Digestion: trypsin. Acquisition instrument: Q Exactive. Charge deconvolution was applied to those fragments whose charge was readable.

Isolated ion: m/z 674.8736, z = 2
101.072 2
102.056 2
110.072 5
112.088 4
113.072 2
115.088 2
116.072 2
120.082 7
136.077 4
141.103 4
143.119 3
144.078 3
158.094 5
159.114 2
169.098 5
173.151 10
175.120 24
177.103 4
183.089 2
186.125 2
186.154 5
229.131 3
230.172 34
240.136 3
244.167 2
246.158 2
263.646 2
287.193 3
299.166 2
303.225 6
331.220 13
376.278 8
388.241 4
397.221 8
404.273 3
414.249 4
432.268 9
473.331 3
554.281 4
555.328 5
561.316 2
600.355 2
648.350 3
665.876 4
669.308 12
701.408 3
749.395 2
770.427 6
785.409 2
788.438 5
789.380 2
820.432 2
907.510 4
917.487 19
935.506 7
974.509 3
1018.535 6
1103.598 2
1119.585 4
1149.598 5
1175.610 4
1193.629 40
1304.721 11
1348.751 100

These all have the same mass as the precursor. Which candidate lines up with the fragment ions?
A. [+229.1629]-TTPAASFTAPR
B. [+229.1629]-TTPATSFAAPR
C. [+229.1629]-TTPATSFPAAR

Final answer: C, [+229.1629]-TTPATSFPAAR. Matched b and y ions stand at 8 for A, 14 for B and 16 for C.

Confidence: high, 99%
Interpreted peaks: y1 at 175.12, y2 at 246.16, y4 at 414.25, y5 at 561.32, y6 at 648.35, y7 at 749.40, y8 at 820.43, y9 at 917.49, y10 at 1018.54, b1 at 331.22, b2 at 432.27, b4 at 600.36, b5 at 701.41, b6 at 788.44, b7 at 935.51, b9 at 1103.60, y1-NH3 at 158.09, y2-NH3 at 229.13, y4-NH3 at 397.22, b6-H2O at 770.43, a1 at 303.23, a2 at 404.27, a7 at 907.51, precursor-H2O 2+ at 665.88, precursor at 1348.75, int(PAA) at 240.14, R-NH3 immonium at 112.09, F immonium at 120.08, tag ion at 230.17